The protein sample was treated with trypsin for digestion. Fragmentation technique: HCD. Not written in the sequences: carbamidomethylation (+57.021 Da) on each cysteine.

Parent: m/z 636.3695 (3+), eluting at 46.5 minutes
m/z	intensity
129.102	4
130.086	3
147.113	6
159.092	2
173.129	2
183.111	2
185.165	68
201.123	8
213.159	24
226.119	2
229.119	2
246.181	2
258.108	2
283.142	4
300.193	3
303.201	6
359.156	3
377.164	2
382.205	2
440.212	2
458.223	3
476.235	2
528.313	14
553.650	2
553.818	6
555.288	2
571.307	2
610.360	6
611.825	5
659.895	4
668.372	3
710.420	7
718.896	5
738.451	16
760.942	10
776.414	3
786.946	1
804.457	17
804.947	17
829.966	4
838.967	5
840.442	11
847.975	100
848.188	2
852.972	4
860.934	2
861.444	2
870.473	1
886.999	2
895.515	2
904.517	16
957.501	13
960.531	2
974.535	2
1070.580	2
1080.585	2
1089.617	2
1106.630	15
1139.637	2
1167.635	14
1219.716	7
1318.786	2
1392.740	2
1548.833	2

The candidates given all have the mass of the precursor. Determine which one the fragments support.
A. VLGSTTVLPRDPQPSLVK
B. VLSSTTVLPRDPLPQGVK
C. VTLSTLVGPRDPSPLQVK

Answer: B, VLSSTTVLPRDPLPQGVK.

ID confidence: 0.99
Peak identities: 147.113 [y1]; 246.181 [y2]; 303.201 [y3]; 528.313 [y5]; 738.451 [y7]; 1106.630 [y10]; 553.818 [y10^2+]; 1219.716 [y11]; 610.360 [y11^2+]; 1318.786 [y12]; 659.895 [y12^2+]; 710.420 [y13^2+]; 760.942 [y14^2+]; 804.457 [y15^2+]; 847.975 [y16^2+]; 904.517 [y17^2+]; 213.159 [b2]; 300.193 [b3]; 129.102 [y1-18]; 130.086 [y1-17]; 838.967 [y16-18^2+]; 895.515 [y17-18^2+]; 571.307 [b6-18]; 185.165 [a2]; 173.129 [int. LS-28]; 183.111 [int. LS-18]; 201.123 [int. LS]; 226.119 [int. PQ]; 283.142 [int. PQG]; 377.164 [int. SSTT]; 382.205 [int. PQGV]